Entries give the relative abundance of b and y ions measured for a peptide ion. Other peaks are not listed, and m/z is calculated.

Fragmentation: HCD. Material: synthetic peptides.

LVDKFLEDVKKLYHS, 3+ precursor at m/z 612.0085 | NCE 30
106.050 8 y1
213.160 30 b2
243.109 18 y2
328.187 17 b3
388.227 9 y6 2+
406.172 9 y3
437.761 64 y7 2+
456.282 4 b4
495.274 9 y8 2+
519.256 12 y4
559.796 7 y9 2+
603.350 13 b5
616.338 11 y10 2+
647.351 28 y5
658.385 5 b11 2+
689.872 32 y11 2+
716.434 4 b6
753.919 18 y12 2+
775.446 12 y6
796.458 4 b13 2+
811.433 100 y13 2+
845.477 5 b7
860.967 21 y14 2+
874.515 4 y7
960.504 24 b8
989.541 6 y8
1059.572 7 b9
1118.584 8 y9
1231.668 4 y10

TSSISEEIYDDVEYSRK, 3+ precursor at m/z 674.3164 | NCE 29
147.113 6 y1
189.087 29 b2
276.119 7 b3
277.158 2 y4 2+
303.214 2 y2
389.203 2 b4
390.246 7 y3
391.214 3 y6 2+
448.727 2 y7 2+
476.235 1 b5
506.241 4 y8 2+
553.309 17 y4
587.772 11 y9 2+
644.314 17 y10 2+
682.352 23 y5
708.836 18 y11 2+
773.357 16 y12 2+
781.420 14 y6
816.873 100 y13 2+
873.415 21 y14 2+
896.447 53 y7
916.931 52 y15 2+
960.447 13 y16 2+
1011.474 21 y8
1174.537 38 y9
1287.622 11 y10
1416.664 6 y11
1545.707 1 y12
1632.739 4 y13

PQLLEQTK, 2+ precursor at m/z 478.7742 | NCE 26
147.113 7 y1
226.119 75 b2
248.160 8 y2
309.676 1 y5 2+
339.203 22 b3
376.219 8 y3
430.248 5 y7 2+
452.287 6 b4
505.262 15 y4
581.329 5 b5
618.346 35 y5
709.388 4 b6
731.430 100 y6
810.436 2 b7
859.488 28 y7

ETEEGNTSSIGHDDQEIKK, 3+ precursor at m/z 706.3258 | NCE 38
147.113 61 y1
231.098 61 b2
275.208 92 y2
360.140 12 b3
388.292 34 y3
506.757 22 y8 2+
517.334 8 y4
535.267 32 y9 2+
591.809 14 y10 2+
635.325 21 y11 2+
645.393 31 y5
678.841 18 y12 2+
729.365 18 y13 2+
760.420 34 y6
786.387 7 y14 2+
814.897 22 y15 2+
875.447 42 y7
1012.506 34 y8
1069.527 100 y9
1182.611 24 y10
1242.523 9 b12
1269.643 28 y11
1356.675 20 y12

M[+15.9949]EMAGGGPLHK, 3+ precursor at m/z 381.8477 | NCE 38
147.113 68 y1
247.658 13 y4 2+
276.169 18 y5 2+
277.085 13 b2
284.172 100 y2
333.190 18 y7 2+
397.256 16 y3
408.126 19 b3
494.309 19 y4
608.352 16 y6
665.373 40 y7
736.410 42 y8

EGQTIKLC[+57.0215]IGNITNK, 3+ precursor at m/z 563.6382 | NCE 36
147.113 20 y1
261.156 40 y2
315.130 4 b3
362.203 54 y3
475.287 17 y4
580.826 33 y10 2+
589.330 19 y5
637.368 8 y11 2+
646.352 100 y6
687.892 6 y12 2+
759.436 34 y7
770.441 3 b7
919.467 34 y8
930.471 3 b8
1032.551 28 y9
1160.646 12 y10

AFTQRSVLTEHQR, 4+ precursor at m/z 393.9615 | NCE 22
175.119 1 y1
219.113 6 b2
220.622 4 y3 2+
285.143 1 y4 2+
303.178 3 y2
335.667 3 y5 2+
375.876 1 y9 3+
392.209 4 y6 2+
418.562 6 y10 3+
424.223 1 b11 3+
440.236 6 y3
448.219 1 b4
452.244 100 y11 3+
485.259 1 y8 2+
501.267 31 y12 3+
563.310 1 y9 2+
569.279 4 y4
627.339 2 y10 2+
670.327 7 y5
677.863 2 y11 2+
783.411 1 y6

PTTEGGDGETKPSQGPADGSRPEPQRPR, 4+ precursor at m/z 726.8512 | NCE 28
199.108 40 b2
300.155 8 b3
429.198 21 b4
590.321 45 y10 2+
611.310 54 y17 3+
658.268 16 b7
687.691 23 y19 3+
731.879 17 y13 2+
749.712 28 y21 3+
760.390 25 y14 2+
788.055 7 y22 3+
807.062 15 y23 3+
826.069 61 y24 3+
844.332 9 b9
863.382 20 b18 2+
867.935 6 y16 2+
869.083 20 y25 3+
902.766 100 y26 3+
916.462 53 y17 2+
936.448 38 y27 3+
945.380 7 b10
1073.475 8 b11

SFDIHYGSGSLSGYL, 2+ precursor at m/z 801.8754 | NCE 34
132.102 34 y1
235.108 27 b2
295.165 100 y2
350.135 54 b3
352.187 6 y3
439.219 6 y4
463.219 10 b4
526.228 3 b10 2+
600.278 99 b5
626.286 5 b12 2+
654.796 7 b13 2+
763.341 77 b6
820.362 27 b7
907.394 20 b8
964.416 26 b9
1051.448 61 b10
1140.532 4 y11
1164.532 18 b11
1251.564 15 b12
1308.585 52 b13

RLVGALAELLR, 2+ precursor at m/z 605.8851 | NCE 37
175.119 100 y1
270.192 5 b2
288.203 7 y2
341.224 9 b7 2+
401.287 32 y3
405.745 6 b8 2+
497.319 6 b5
530.330 3 y4
601.367 8 y5
610.404 19 b6
681.441 26 b7
714.451 11 y6
785.488 6 y7
810.483 95 b8
842.509 33 y8
923.567 43 b9
941.578 43 y9
1036.651 27 b10
1054.662 67 y10